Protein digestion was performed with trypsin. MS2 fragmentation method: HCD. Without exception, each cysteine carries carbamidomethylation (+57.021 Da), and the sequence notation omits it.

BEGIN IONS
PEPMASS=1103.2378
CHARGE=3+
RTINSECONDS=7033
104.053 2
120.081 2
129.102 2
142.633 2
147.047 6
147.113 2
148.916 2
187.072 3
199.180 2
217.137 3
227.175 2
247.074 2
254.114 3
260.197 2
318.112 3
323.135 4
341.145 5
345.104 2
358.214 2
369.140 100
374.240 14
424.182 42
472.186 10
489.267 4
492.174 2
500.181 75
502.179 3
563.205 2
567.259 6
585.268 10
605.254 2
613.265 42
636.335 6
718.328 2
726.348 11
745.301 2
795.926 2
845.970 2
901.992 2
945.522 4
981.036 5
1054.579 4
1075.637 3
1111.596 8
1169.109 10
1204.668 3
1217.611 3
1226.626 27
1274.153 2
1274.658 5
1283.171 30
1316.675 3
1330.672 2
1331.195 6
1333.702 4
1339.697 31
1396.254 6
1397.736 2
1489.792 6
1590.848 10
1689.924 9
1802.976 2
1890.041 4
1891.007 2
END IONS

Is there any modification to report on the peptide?
No, none.

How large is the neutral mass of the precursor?
The neutral mass is 3306.692 Da, from (m/z − 1.00728) × 3.

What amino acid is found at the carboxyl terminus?
Lysine (K)

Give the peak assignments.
{"147.113": "y1 +K", "260.197": "y2 +L", "374.240": "y3 +N", "489.267": "y4 +D", "636.335": "y5 +F", "1075.637": "y9", "1204.668": "y10 +E", "1333.702": "y11 +E", "1489.792": "y13 +GV", "1590.848": "y14 +T", "795.926": "y14^2", "1689.924": "y15 +V", "1802.976": "y16 +I", "901.992": "y16^2", "1890.041": "y17 +S", "945.522": "y17^2", "981.036": "y18^2 +A", "1054.579": "y19^2 +F", "1111.596": "y20^2 +N", "1169.109": "y21^2 +D", "1226.626": "y22^2 +D", "1283.171": "y23^2 +L", "1339.697": "y24^2 +L", "1396.254": "y25^2 +I", "129.102": "y1-H2O", "1316.675": "y11-NH3", "1217.611": "y22-H2O^2", "1274.153": "y23-H2O^2", "1274.658": "y23-NH3^2", "1331.195": "y24-NH3^2", "254.114": "b3-NH3", "369.140": "b4-NH3", "500.181": "b5-NH3", "613.265": "b6-NH3", "726.348": "b7-NH3", "187.072": "int AD", "199.180": "int IL-CO", "227.175": "int IL", "247.074": "int DM", "318.112": "int ADM", "345.104": "int DDN", "358.214": "int MIL", "492.174": "int DDNF", "104.053": "immonium M", "120.081": "immonium F"}

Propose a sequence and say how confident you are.
QAADMILLDDNFASIVTGVEEGRLIFDNLK (prob. 99%)

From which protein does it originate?
Sodium/potassium-transporting ATPase subunit alpha-1 (ATP1A1, P05023, Homo sapiens), residues 744 to 773; number of other genes with the same peptide: 7.